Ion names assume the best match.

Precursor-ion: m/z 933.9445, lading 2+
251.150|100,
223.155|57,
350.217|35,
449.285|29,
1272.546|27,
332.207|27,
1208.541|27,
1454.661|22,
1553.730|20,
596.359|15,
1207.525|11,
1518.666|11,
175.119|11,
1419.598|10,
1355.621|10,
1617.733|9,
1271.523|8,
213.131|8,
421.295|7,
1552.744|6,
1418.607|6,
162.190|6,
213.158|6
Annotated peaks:
175.119,y1+ +R
1271.523,y11+
1418.607,y12+ +F
251.150,b2+ +HL
350.217,b3+ +V
449.285,b4+ +V
596.359,b5+ +F
1552.744,y14-CH4SO+
332.207,b3-H2O+
223.155,a2+
421.295,a4+
213.158,int LV
1419.598,y12+ isotope
Top candidate: HLVVFPM(+15.99)YTQNGSSDR 0.90
Monoisotopic mass: 1865.8730 Da | Error: +0.8 ppm | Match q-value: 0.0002 | Precursor neutral mass: 1865.874 Da | Stretches of unproven order: H1-L2, P6-D15

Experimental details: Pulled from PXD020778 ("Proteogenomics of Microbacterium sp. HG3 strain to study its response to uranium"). The sample originates from Microbacterium sp. Sample details: strain: HG3. Enzyme: trypsin. Spectra from Q Exactive HF.